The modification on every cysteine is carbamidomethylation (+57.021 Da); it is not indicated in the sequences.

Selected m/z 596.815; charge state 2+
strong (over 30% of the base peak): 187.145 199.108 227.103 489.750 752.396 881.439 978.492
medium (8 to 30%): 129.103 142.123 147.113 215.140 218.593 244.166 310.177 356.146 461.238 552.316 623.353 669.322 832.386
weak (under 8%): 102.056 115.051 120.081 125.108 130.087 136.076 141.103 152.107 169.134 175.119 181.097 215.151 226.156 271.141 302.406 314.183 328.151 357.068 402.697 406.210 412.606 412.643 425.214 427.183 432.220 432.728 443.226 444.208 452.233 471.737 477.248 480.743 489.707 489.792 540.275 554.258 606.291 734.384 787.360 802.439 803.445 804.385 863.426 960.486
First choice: ITPEEAK(gg)YK
Probability: 0.99
Chemical formula: C53H85N13O18
Calculated monoisotopic mass: 1191.6136 Da
Bonds covered: 8 of 8
Protein: Small ribosomal subunit protein eS4, X isoform (RPS4X, P62701)
Precursor neutral mass: 1191.615 Da
Annotated peaks:
m/z 102.056: E immonium
m/z 129.103: y1-H2O
m/z 130.087: y1-NH3
m/z 136.076: Y immonium
m/z 147.113: y1
m/z 181.097: int TP-H2O
m/z 187.145: a2
m/z 199.108: int TP
m/z 215.140: b2
m/z 227.103: int PE
m/z 310.177: y2
m/z 314.183: int AK(gg)
m/z 328.151: int TPE
m/z 356.146: int PEE
m/z 406.210: int K(gg)Y
m/z 425.214: int EAK(gg)-H2O
m/z 427.183: int PEEA
m/z 432.220: y6-H2O^2
m/z 443.226: int EAK(gg)
m/z 477.248: int AK(gg)Y
m/z 480.743: y7-H2O^2
m/z 489.750: y7^2
m/z 540.275: y8^2
m/z 552.316: y3
m/z 606.291: int EAK(gg)Y
m/z 623.353: y4
m/z 669.322: int PEEAK(gg)
m/z 734.384: y5-H2O
m/z 752.396: y5
m/z 832.386: int PEEAK(gg)Y
m/z 863.426: y6-H2O
m/z 881.439: y6
m/z 960.486: y7-H2O
m/z 978.492: y7

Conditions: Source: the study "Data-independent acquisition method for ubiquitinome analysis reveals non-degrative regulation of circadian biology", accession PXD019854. Taxon: Homo sapiens. Sample conditions: strain: U2OS; material: cells; treatment: MG132 (proteasome inhibitor); dose: 10 µM; time: 4 h; medium: DMEM with 10% fetal bovine serum; extract: diGly (K-ε-GG) antibody enrichment; fraction: pool P1. The peptides result from digestion with trypsin. MS/MS on Q Exactive, fragmentation by HCD.